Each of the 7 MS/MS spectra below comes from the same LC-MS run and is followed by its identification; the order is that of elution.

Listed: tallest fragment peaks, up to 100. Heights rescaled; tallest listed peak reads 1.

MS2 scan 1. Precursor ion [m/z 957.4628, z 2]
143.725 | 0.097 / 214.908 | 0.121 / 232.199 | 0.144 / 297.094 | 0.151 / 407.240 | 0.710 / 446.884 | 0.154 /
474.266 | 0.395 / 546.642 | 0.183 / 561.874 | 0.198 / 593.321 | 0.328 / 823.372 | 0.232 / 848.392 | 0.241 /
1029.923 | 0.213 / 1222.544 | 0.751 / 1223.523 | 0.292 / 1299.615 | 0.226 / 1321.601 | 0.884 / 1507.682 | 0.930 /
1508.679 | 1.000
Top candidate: GIVHWVSATDC[+57.0215]VDAEVR [90%]
Modifications: carbamidomethylation on C11; Explained intensity: 72%; Taxon: Bdellovibrio bacteriovorus
Explained peaks: 1508.679 y13 13C | 1507.682 y13 | 1321.601 y12 | 1222.544 y11 | 407.240 b4 | 474.266 y4 | 593.321 b5 | 848.392 y7

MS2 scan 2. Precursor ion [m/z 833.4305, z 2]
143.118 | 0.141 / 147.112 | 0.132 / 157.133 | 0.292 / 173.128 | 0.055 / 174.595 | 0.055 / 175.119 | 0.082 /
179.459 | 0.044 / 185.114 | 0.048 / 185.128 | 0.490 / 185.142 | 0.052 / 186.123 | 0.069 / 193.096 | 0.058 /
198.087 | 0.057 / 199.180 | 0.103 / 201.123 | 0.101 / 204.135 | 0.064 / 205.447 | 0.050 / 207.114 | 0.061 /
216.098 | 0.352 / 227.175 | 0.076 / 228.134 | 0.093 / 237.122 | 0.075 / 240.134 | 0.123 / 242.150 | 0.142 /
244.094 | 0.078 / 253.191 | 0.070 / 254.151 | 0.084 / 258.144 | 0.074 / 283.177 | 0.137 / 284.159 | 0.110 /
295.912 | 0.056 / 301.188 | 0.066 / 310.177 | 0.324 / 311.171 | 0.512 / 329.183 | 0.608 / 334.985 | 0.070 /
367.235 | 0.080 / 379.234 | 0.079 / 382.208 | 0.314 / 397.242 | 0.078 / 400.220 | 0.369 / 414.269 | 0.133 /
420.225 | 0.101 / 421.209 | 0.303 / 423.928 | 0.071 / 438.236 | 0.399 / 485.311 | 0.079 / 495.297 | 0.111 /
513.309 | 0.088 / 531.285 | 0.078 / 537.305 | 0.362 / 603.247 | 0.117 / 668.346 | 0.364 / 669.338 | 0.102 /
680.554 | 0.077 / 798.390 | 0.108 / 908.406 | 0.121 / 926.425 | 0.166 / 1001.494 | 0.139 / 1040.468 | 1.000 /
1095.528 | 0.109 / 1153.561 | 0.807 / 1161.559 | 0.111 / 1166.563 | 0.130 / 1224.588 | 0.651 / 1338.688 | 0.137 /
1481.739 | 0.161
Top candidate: IAGSLALNEEMVQYK [99%]
Modifications: none; Explained intensity: 71%
Explained peaks: 1040.468 y8 | 1153.561 y9 | 1224.588 y10 | 329.183 b4 | 311.171 b4-H2O | 185.128 b2 | 438.236 y3 | 668.346 y5 | 537.305 y4 | 216.098 internal AGS | 310.177 y2 | 421.209 y3-NH3 | 157.133 a2 | 926.425 y7 | 1481.739 y13 | 242.150 b3 | 1338.688 b13-H2O | 147.112 y1 | 240.134 internal GSL-H2O | 908.406 y7-H2O | 495.297 b6-H2O | 669.338 y11 2+ | 201.123 internal SL | 420.225 y3-H2O | 228.134 internal LN | 513.309 b6 | 485.311 a6 | 244.094 internal NE | 258.144 internal GSL | 301.188 a4 | 198.087 internal AGS-H2O | 173.128 internal SL-CO

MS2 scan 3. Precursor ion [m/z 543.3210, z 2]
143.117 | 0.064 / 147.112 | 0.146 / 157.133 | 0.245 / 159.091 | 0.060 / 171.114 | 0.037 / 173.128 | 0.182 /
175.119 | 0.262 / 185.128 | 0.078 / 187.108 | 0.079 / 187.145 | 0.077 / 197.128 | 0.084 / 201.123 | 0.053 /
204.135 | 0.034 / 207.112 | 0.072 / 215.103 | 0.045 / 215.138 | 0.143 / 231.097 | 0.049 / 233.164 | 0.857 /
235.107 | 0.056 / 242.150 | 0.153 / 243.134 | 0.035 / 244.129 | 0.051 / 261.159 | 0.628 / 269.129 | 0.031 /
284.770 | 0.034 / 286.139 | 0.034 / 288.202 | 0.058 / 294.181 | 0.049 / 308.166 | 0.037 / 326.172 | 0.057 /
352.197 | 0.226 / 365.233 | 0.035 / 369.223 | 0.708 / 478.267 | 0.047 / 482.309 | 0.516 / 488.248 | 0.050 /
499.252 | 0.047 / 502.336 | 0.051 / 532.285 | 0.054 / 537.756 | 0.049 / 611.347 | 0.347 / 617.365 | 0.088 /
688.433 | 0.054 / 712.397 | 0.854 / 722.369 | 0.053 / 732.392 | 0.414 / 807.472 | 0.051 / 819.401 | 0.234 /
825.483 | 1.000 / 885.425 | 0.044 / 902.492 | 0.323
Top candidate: LFLTEIPPR [99%]
Modifications: none; Explained intensity: 65%; Taxon: Bdellovibrio bacteriovorus
Explained peaks: 825.483 y7 | 233.164 a2 | 712.397 y6 | 369.223 y3 | 261.159 b2 | 482.309 y4 | 611.347 y5 | 175.119 y1 | 352.197 y3-NH3 | 215.138 internal LT | 197.128 internal LT-H2O | 187.145 internal LT-CO | 807.472 y7-H2O | 231.097 internal TE | 478.267 y8-NH3 2+ | 243.134 internal EI

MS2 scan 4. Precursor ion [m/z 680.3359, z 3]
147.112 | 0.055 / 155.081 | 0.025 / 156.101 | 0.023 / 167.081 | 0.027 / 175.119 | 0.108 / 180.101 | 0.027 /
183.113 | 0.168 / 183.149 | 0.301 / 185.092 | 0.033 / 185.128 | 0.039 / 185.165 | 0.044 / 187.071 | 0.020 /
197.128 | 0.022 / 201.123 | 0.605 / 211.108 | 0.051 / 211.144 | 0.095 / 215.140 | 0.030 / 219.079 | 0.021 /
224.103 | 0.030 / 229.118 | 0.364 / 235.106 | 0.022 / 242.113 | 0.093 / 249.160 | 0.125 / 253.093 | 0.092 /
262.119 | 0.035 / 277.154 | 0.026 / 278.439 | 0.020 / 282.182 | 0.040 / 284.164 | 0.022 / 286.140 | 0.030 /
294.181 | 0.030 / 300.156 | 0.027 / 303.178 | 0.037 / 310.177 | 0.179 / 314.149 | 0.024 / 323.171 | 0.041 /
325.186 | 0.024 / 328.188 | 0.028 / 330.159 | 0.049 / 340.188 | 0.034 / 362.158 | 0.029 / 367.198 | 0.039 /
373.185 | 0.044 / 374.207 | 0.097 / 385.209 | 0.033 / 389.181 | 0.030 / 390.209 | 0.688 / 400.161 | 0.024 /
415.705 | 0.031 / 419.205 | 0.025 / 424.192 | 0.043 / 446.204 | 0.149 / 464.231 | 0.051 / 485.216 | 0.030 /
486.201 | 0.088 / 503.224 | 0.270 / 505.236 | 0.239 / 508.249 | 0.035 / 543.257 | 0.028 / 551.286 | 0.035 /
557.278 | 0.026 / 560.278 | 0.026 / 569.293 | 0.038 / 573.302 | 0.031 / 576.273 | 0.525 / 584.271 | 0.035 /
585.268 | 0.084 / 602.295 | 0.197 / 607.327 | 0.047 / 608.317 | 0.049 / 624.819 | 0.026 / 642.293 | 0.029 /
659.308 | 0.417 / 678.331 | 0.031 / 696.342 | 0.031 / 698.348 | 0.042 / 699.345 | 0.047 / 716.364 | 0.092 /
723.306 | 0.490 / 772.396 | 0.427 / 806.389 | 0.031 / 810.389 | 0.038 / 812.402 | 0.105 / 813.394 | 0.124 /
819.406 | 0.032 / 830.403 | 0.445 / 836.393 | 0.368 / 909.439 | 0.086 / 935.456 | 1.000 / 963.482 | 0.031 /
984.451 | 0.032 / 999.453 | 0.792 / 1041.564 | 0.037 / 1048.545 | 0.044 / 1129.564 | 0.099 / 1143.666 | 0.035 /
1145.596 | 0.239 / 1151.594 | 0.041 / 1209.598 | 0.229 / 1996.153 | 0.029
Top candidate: EVVGPSFNPIYIM[+15.9949]ADSGAR [99%]
Modifications: oxidation on M13; Explained intensity: 77%; Taxon: Bdellovibrio bacteriovorus
Explained peaks: 935.456 y9-CH4SO | 999.453 y9 | 390.209 y4 | 201.123 a2 | 576.273 y6 | 723.306 y7 | 830.403 b8 | 772.396 y8-CH4SO | 659.308 y7-CH4SO | 836.393 y8 | 229.118 b2 | 183.149 internal PI-CO | 1145.596 y11-CH4SO | 505.236 y5 | 1209.598 y11 | 310.177 b3-H2O | 446.204 internal PSFN | 249.160 internal IY-CO | 175.119 y1 | 374.207 internal PIY | 211.144 internal PI | 242.113 internal GPS | 716.364 b7 | 909.439 b9-H2O | 211.108 b2-H2O | 330.159 y7-CH4SO 2+ | 1048.545 y10-CH4SO | 373.185 y4-NH3 | 424.192 internal YIM[+15.9949] | 698.348 b7-H2O | 367.198 b4-H2O | 569.293 b6 | 303.178 y3 | 262.119 internal FN | 551.286 b6-H2O | 385.209 b4 | 185.092 internal PS | 389.181 internal GPSF | 224.103 internal GPS-H2O | 362.158 y7 2+ | 543.257 internal PSFNP | 328.188 b3 | 167.081 internal PS-H2O | 277.154 internal IY | 155.081 internal GP | 325.186 internal NPI | 235.106 internal SF | 219.079 internal M[+15.9949]A | 187.071 internal AD

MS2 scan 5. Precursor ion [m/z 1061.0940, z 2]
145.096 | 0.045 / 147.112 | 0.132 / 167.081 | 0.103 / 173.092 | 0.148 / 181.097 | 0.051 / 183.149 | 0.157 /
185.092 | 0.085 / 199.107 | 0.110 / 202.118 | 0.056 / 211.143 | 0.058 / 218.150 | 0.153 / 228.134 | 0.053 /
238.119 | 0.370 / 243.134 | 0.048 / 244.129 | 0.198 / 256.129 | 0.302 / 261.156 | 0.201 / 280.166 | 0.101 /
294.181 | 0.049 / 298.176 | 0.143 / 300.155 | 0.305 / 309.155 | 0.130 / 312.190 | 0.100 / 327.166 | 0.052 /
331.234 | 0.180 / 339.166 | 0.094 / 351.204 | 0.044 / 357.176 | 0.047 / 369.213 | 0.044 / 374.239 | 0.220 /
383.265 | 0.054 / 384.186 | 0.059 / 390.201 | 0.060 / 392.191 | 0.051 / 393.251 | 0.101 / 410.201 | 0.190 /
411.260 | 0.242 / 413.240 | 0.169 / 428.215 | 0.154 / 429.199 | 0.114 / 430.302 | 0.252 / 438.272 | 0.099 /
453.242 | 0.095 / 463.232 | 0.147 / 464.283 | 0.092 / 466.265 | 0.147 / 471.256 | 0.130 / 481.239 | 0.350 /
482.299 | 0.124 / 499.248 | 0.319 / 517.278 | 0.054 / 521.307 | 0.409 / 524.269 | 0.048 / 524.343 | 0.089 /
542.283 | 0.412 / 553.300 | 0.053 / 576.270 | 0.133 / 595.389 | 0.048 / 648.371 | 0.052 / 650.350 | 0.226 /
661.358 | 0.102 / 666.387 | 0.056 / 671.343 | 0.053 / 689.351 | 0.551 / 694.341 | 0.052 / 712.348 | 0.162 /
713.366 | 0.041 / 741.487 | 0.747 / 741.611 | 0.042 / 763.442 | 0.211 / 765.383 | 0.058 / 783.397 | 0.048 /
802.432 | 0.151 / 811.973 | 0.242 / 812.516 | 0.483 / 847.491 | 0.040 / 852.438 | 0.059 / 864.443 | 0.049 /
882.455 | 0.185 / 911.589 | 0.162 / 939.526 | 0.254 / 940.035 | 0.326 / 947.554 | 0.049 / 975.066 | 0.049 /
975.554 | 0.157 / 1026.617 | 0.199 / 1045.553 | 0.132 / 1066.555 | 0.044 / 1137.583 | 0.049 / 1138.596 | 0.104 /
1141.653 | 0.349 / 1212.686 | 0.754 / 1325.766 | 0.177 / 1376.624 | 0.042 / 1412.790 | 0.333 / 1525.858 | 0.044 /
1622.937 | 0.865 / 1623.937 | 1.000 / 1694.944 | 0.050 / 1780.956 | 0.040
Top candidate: TAAPSAPLSIADDVAPTIVIAK [99%]
Modifications: none; Explained intensity: 67%; Taxon: Bdellovibrio bacteriovorus
Explained peaks: 1623.937 y16 13C | 1622.937 y16 | 1212.686 y12 | 741.487 y7 | 812.516 y8 | 238.119 internal APS-H2O | 481.239 b6-H2O | 1141.653 y11 | 1412.790 y14 | 940.035 y19 2+ 13C | 499.248 b6 | 300.155 internal IAD | 256.129 internal APS | 939.526 y19 2+ | 430.302 y4 | 411.260 internal PLSI | 811.973 y16 2+ | 763.442 y15 2+ | 1026.617 y10 | 244.129 b3 | 410.201 b5-H2O | 331.234 y3 | 1325.766 y13 | 911.589 y9 | 183.149 internal PL-CO | 428.215 b5 | 218.150 y2 | 173.092 b2 | 466.265 internal PSAPL | 298.176 internal PLS | 147.112 y1 | 471.256 a6 | 482.299 internal PLSIA | 199.107 internal PT | 167.081 internal PS-H2O | 280.166 internal PLS-H2O | 312.190 internal PTI | 524.343 internal PTIVI | 185.092 internal PS | 211.143 internal PL | 553.300 internal PSAPLS | 327.166 internal AAPS | 181.097 internal PT-H2O | 294.181 internal PTI-H2O | 975.066 y20 2+ | 145.096 a2 | 369.213 internal SAPL | 1525.858 y15 | 847.491 y17 2+

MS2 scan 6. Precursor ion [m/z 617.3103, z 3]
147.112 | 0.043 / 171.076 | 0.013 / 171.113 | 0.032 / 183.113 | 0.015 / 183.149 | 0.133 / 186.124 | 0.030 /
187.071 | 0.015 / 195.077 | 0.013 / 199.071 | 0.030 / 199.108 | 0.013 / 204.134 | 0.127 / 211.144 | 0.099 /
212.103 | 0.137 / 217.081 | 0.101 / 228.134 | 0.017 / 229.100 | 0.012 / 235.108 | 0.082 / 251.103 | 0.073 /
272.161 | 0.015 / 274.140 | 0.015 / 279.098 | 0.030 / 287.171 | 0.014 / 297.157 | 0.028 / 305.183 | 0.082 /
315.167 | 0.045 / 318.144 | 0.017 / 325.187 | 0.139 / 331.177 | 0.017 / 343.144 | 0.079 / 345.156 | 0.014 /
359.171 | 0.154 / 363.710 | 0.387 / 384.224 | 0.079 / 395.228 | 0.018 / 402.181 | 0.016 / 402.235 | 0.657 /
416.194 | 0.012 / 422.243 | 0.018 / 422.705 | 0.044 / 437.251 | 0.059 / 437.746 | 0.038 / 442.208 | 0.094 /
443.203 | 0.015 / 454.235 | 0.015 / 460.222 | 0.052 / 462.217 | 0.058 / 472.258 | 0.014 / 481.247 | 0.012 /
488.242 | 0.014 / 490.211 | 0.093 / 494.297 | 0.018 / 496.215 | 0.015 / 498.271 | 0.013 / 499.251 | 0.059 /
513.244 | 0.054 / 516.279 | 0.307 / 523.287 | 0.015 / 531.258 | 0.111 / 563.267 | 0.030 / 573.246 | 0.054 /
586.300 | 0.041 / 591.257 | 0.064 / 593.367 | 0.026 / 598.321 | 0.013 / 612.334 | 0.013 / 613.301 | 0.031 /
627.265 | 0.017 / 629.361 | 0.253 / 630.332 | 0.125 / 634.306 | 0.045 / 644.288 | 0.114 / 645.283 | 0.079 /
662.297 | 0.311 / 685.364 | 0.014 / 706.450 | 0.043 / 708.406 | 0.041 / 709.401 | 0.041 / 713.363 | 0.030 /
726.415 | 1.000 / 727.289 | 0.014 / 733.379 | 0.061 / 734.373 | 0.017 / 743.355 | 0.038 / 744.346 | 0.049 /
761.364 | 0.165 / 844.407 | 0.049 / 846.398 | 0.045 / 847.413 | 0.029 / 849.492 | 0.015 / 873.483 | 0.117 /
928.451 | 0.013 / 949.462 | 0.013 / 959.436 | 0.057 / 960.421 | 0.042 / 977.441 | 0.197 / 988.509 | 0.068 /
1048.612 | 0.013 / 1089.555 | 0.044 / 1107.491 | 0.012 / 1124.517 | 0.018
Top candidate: MPNFTAVTDFPLNPTGK [99%]
Modifications: none; Explained intensity: 82%; Taxon: Bdellovibrio bacteriovorus
Explained peaks: 726.415 y7 | 402.235 y4 | 363.710 y7 2+ | 662.297 b6 | 516.279 y5 | 629.361 y6 | 977.441 b9 | 761.364 b7 | 359.171 internal PNF | 325.187 internal PLN | 212.103 internal PN | 183.149 internal PL-CO | 204.134 y2 | 630.332 y12 2+ | 873.483 y8 | 644.288 b6-H2O | 531.258 internal PNFTA | 217.081 internal TD | 211.144 internal PL | 490.211 b4 | 305.183 y3 | 384.224 y4-H2O | 343.144 b3 | 988.509 y9 | 591.257 b5 | 499.251 y5-NH3 | 462.217 a4 | 959.436 b9-H2O | 573.246 b5-H2O | 460.222 internal PNFT | 744.346 b7-NH3 | 844.407 b8-H2O | 634.306 a6 | 1089.555 y10 | 147.112 y1 | 960.421 b9-NH3 | 708.406 y7-H2O | 586.300 y11-NH3 2+ | 743.355 b7-H2O | 171.113 internal AV | 563.267 a5 | 186.124 y2-H2O | 199.071 internal TD-H2O | 422.243 internal PLNP | 1124.517 b10 | 228.134 internal LN | 272.161 internal TAV | 523.287 internal PLNPT | 287.171 y3-H2O | 472.258 internal FPLN | 199.108 internal PT | 612.334 y6-NH3 | 498.271 y5-H2O | 229.100 b2 | 1107.491 b10-NH3

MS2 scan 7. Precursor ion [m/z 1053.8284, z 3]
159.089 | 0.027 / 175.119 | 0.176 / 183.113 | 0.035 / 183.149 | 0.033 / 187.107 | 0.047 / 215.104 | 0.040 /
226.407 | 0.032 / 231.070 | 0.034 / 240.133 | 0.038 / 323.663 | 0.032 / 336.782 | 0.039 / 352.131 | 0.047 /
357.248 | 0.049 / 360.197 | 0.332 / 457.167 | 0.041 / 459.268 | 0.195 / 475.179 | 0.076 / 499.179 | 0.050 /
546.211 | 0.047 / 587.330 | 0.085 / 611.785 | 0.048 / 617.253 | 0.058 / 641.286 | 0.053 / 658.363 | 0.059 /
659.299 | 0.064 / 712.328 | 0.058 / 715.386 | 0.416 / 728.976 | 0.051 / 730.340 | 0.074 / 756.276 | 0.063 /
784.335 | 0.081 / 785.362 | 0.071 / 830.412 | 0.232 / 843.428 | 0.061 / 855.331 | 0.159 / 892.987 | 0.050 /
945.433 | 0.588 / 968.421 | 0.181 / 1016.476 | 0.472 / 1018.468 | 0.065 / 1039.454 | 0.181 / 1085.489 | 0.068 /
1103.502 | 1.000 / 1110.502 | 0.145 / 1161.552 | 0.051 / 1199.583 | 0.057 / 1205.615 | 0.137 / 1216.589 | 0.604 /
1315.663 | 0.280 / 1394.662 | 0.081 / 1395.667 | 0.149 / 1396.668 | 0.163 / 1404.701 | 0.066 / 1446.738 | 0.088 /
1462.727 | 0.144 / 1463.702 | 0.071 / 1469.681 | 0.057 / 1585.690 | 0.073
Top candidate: FGM[+15.9949]SEGMVLAAGTGGSDLFVLSADDGAQVGQR [90%]; else FGMSEGM[+15.9949]VLAAGTGGSDLFVLSADDGAQVGQR [10%]
These differ only in where the modification sits.
Modifications: oxidation on M3; Explained intensity: 74%; Taxon: Bdellovibrio bacteriovorus
Explained peaks under the best match: 1103.502 y11 | 1216.589 y12 | 945.433 y9 | 1016.476 y10 | 715.386 y7 | 360.197 y3 | 1315.663 y13 | 830.412 y8 | 459.268 y4 | 1039.454 b10 | 968.421 b9 | 175.119 y1 | 855.331 b8 | 1395.667 y29-H2O 2+ | 1110.502 b11 | 1462.727 y14 | 587.330 y5 | 1085.489 y11-H2O | 1404.701 y29 2+ | 756.276 b7 | 658.363 y6 | 1469.681 y30-NH3 2+ | 1199.583 y12-NH3 | 352.131 b3

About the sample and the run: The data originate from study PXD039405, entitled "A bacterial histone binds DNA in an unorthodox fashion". Sample conditions: organism: Bdellovibrio bacteriovorus; material: cells; extract: whole cell extract; method: Q Exactive, HCD, 120 min gradient. Cleaved with trypsin. The method of fragmentation was HCD.